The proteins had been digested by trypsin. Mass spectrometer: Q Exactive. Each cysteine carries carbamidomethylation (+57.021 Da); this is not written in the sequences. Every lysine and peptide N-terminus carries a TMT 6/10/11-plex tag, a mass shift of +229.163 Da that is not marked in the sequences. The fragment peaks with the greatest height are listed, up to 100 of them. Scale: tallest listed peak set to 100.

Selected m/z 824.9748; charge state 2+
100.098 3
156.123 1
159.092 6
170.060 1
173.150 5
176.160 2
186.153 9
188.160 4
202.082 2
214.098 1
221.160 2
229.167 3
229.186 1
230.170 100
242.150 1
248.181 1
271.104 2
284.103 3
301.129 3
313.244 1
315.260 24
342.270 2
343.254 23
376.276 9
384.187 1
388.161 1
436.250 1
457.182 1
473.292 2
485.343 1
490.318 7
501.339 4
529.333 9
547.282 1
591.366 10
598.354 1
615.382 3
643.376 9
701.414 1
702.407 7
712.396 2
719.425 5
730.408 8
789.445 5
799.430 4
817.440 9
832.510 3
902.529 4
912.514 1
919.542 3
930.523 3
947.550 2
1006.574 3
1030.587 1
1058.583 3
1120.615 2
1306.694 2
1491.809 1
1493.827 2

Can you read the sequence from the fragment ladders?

Precursor: m/z 824.9748; charge: 2+; neutral mass: 1647.935 Da.

The y series is read from the C-terminus and starts from water plus a proton (19.018):
y1 376.276: +357.258 = K(+229.16)
y2 490.318: +114.042 = N
y3 591.366: +101.048 = T
y4 719.425: +128.059 = Q
y5 832.510: +113.085 = L/I
y6 919.542: +87.032 = S
y7 1006.574: +87.032 = S
y8 1120.615: +114.041 = N
y9 1306.694: +186.079 = W
Last y ion to whole peptide (MH+): 342.25 = L/I with the terminal +229.16

b ions in order from the N-terminus, measured from a proton (1.007):
b1 343.254: +342.247 = L/I with the terminal +229.16
b2 529.333: +186.079 = W
b3 643.376: +114.043 = N
b4 730.408: +87.032 = S
b5 817.440: +87.032 = S
b6 930.523: +113.083 = L/I
b7 1058.583: +128.060 = Q
Beyond the last b ion, up to the whole peptide (MH+, less water): 572.35 = a gap (residues unknown)

Peptide: IWNSSLQTNK | calculated mass: 1647.935 Da. These steps cannot tell L from I.

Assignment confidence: secure, 99%
Fragment ions:
159.092: immonium W
202.082: NS internal
230.170: intact tag
242.150: LQ internal
301.129: WN internal
315.260: a1
343.254: b1
376.276: y1
388.161: WNS internal
473.292: y2-NH3
490.318: y2
501.339: a2
529.333: b2
591.366: y3
615.382: a3
643.376: b3
701.414: y4-H2O
712.396: b4-H2O
719.425: y4
730.408: b4
789.445: a5
799.430: b5-H2O
817.440: b5
832.510: y5
902.529: a6
912.514: b6-H2O
919.542: y6
930.523: b6
1006.574: y7
1030.587: a7
1058.583: b7
1120.615: y8
1306.694: y9